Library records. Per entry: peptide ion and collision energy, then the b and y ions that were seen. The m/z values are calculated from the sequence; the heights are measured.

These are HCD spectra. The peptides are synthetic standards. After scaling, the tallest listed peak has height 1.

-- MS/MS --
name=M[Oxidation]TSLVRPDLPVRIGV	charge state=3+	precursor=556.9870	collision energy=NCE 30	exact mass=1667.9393
# MZ,height,assignment
249.090,0.15,b2
320.711,0.19,y6++
336.122,0.01,b3
444.293,0.02,y4
483.293,0.02,y9++
543.361,0.04,y5
561.343,0.11,y10++
610.877,0.31,y11++
640.414,0.24,y6
667.419,0.30,y12++
710.935,1.00,y13++
753.498,0.10,y7
761.459,0.25,y14++
965.578,0.03,y9

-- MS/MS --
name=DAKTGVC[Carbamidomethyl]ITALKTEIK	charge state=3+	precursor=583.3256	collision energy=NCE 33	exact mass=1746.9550
# MZ,height,assignment
147.113,0.46,y1
187.071,0.14,b2
260.197,0.75,y2
309.695,0.04,y5++
315.166,0.10,b3
366.237,0.10,y6++
366.671,0.22,b7++
389.239,0.05,y3
401.755,0.08,y7++
416.214,0.23,b4
423.213,0.03,b8++
452.279,0.34,y8++
473.235,0.06,b5
473.737,0.19,b9++
490.287,0.31,y4
508.821,0.08,y9++
572.304,0.50,b6
588.836,0.33,y10++
618.382,0.37,y5
638.371,0.11,y11++
666.881,0.35,y12++
680.369,0.04,b13++
717.405,1.00,y13++
731.466,0.46,y6
732.334,0.49,b7
744.890,0.16,b14++
781.453,0.28,y14++
802.503,0.60,y7
816.971,0.04,y15++
845.419,0.13,b8
903.551,0.96,y8
946.466,0.06,b9
1016.635,0.20,y9
1017.503,0.06,b10
1130.587,0.07,b11
1176.666,0.13,y10

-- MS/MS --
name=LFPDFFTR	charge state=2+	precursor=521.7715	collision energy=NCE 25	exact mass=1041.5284
# MZ,height,assignment
261.160,0.15,b2
391.695,1.00,y6++
423.235,0.01,y3
465.229,0.05,y7++
570.303,0.06,y4
685.330,0.04,y5
782.383,0.52,y6

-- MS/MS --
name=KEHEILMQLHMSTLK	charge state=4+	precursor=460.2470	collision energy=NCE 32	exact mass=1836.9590
# MZ,height,assignment
147.113,1.00,y1
198.106,0.05,b3++
258.145,0.08,b2
260.197,0.28,y2
262.627,0.23,b4++
319.169,0.21,b5++
358.692,0.27,y6++
375.711,0.08,b6++
395.204,0.43,b3
415.234,0.08,y7++
441.231,0.07,b7++
448.277,0.36,y4
479.263,0.13,y8++
505.260,0.16,b8++
524.246,0.59,b4
527.614,0.05,y13+++
544.783,0.99,y9++
561.802,0.07,b9++
579.317,0.76,y5
601.325,0.80,y10++
630.332,0.07,b10++
637.330,0.37,b5
716.376,0.83,y6
750.414,0.15,b6
829.460,0.55,y7
881.455,0.07,b7
957.519,0.28,y8
1009.514,0.08,b8
1088.559,0.19,y9

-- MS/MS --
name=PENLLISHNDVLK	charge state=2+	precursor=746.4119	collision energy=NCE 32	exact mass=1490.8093
# MZ,height,assignment
147.113,0.37,y1
227.103,0.54,b2
260.197,0.24,y2
341.146,1.00,b3
359.265,0.11,y3
454.230,0.53,b4
463.259,0.02,y8++
474.292,0.08,y4
509.769,0.02,b9++
519.801,0.03,y9++
567.283,0.53,b10++
576.343,0.02,y10++
588.335,0.18,y5
616.817,0.04,b11++
633.364,0.10,y11++
673.359,0.02,b12++
680.398,0.07,b6
697.886,0.06,y12++
725.394,0.26,y6
767.430,0.02,b7
812.426,0.81,y7
904.489,0.04,b8
925.510,0.77,y8
1018.532,0.03,b9
1038.594,0.54,y9
1133.559,0.17,b10
1151.678,0.14,y10
1232.627,0.16,b11
1265.721,0.21,y11
1345.711,0.06,b12
1394.764,0.07,y12

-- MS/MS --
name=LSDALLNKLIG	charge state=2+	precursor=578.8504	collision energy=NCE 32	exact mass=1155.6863
# MZ,height,assignment
189.123,0.31,y2
201.123,0.29,b2
302.207,0.02,y3
316.150,0.38,b3
387.187,0.41,b4
428.250,0.09,b8++
430.302,0.15,y4
484.792,0.02,b9++
500.271,0.33,b5
544.345,0.18,y5
613.356,0.17,b6
657.429,0.24,y6
727.398,0.13,b7
770.513,0.13,y7
841.551,0.07,y8
855.493,0.56,b8
956.578,0.13,y9
968.578,1.00,b9
1043.609,0.11,y10

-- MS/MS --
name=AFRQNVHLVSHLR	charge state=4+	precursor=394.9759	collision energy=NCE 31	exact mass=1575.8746
# MZ,height,assignment
175.119,0.56,y1
188.111,0.02,b3++
213.135,0.28,y3++
219.113,0.04,b2
256.651,0.18,y4++
287.840,0.37,y7+++
288.203,0.95,y2
306.185,0.11,y5++
309.161,0.05,b5++
320.863,0.06,y8+++
358.696,0.04,b6++
362.727,0.17,y6++
375.214,0.17,b3
425.262,0.34,y3
427.225,0.68,b7++
430.567,0.01,b11+++
431.256,0.55,y7++
453.597,0.10,y11+++
480.791,0.02,y8++
483.767,0.28,b8++
502.620,0.24,y12+++
503.272,0.23,b4
512.294,0.97,y4
533.301,0.09,b9++
537.812,0.01,y9++
576.817,0.08,b10++
601.841,0.01,y10++
611.362,1.00,y5
617.315,0.75,b5
645.347,0.16,b11++
716.384,0.33,b6
724.446,0.52,y6
853.443,0.06,b7
861.505,0.04,y7

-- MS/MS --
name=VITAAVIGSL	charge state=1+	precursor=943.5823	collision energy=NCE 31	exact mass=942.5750
# MZ,height,assignment
132.102,0.01,y1
213.160,0.09,b2
219.134,0.03,y2
276.155,0.03,y3
314.207,0.08,b3
385.245,0.12,b4
389.239,0.04,y4
456.282,1.00,b5
488.308,0.03,y5
555.350,0.55,b6
668.434,0.05,b7
725.456,0.03,b8

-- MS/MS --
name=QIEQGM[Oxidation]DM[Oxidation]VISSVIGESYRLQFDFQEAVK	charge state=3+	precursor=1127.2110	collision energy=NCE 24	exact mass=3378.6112
# MZ,height,assignment
147.113,0.13,y1
242.150,0.39,b2
317.218,0.09,y3
371.193,0.43,b3
499.251,0.17,b4
556.273,0.04,b5
721.388,0.17,y6
815.915,0.26,y13++
818.335,0.04,b7
836.415,0.04,y7
880.436,0.13,y14++
908.947,0.91,y15++
965.489,0.43,y16++
983.483,0.13,y8
1015.023,0.17,y17++
1058.539,0.22,y18++
1102.055,1.00,y19++
1111.542,0.09,y9
1158.597,0.61,y20++
1177.523,0.09,b10
1208.131,0.22,y21++
1281.649,0.13,y22++
1339.162,0.13,y23++
1412.680,0.09,y24++
1441.191,0.35,y25++
1505.220,0.09,y26++
1569.742,0.13,y27++

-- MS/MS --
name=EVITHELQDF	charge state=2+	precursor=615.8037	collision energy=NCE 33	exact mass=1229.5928
# MZ,height,assignment
166.086,1.00,y1
229.118,0.19,b2
281.113,0.55,y2
580.309,0.11,b5
709.352,0.31,b6
788.357,0.05,y6
822.436,0.28,b7
889.405,0.09,y7
950.494,0.14,b8
1002.489,0.12,y8
1065.521,0.12,b9

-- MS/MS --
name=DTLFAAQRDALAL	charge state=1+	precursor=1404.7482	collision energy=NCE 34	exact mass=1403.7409
# MZ,height,assignment
217.082,0.05,b2
330.166,0.18,b3
477.234,0.13,b4
548.271,0.15,b5
619.309,0.11,b6
658.388,0.08,y6
747.367,0.03,b7
786.447,0.03,y7
857.484,0.05,y8
903.468,0.17,b8
928.521,0.06,y9
1018.495,0.37,b9
1075.589,0.05,y10
1089.532,0.05,b10
1188.674,0.04,y11
1202.616,0.07,b11
1273.654,0.13,b12
1289.721,1.00,y12

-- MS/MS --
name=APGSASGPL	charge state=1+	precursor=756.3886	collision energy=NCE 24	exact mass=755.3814
# MZ,height,assignment
169.097,0.04,b2
229.155,0.19,y2
286.176,0.09,y3
313.151,0.17,b4
373.208,0.11,y4
384.188,0.64,b5
444.245,0.16,y5
471.220,0.54,b6
528.241,1.00,b7
531.277,0.09,y6
588.299,0.20,y7
625.294,0.11,b8
685.352,0.35,y8

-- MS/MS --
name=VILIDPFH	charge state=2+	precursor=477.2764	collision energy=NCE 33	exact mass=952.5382
# MZ,height,assignment
156.077,0.64,y1
213.160,0.47,b2
303.145,0.16,y2
326.244,0.07,b3
400.198,1.00,y3
515.225,0.42,y4
628.309,0.26,y5
741.393,0.55,y6
854.477,0.05,y7

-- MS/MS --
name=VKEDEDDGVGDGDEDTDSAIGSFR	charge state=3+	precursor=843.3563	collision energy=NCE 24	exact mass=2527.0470
# MZ,height,assignment
175.119,0.14,y1
228.171,0.04,b2
322.187,0.07,y2
409.219,0.16,y3
466.241,1.00,y4
472.240,0.05,b4
477.238,0.03,y9++
579.325,0.53,y5
580.241,0.05,b11++
601.283,0.04,b5
650.362,0.28,y6
666.265,0.13,b13++
716.310,0.08,b6
737.394,0.43,y7
771.321,0.23,y15++
788.300,0.19,b15++
831.337,0.17,b7
838.824,0.17,b16++
849.366,0.03,y17++
852.421,0.46,y8
888.358,0.13,b8
896.337,0.11,b17++
939.853,0.07,b18++
953.469,0.36,y9
975.372,0.11,b19++
987.427,0.56,b9
1044.448,0.10,b10
1060.425,0.04,b21++
1068.496,0.29,y10
1159.475,0.12,b11
1197.538,0.13,y11
1331.523,0.07,b13
1460.566,0.05,b14
1541.635,0.03,y15
1575.593,0.09,b15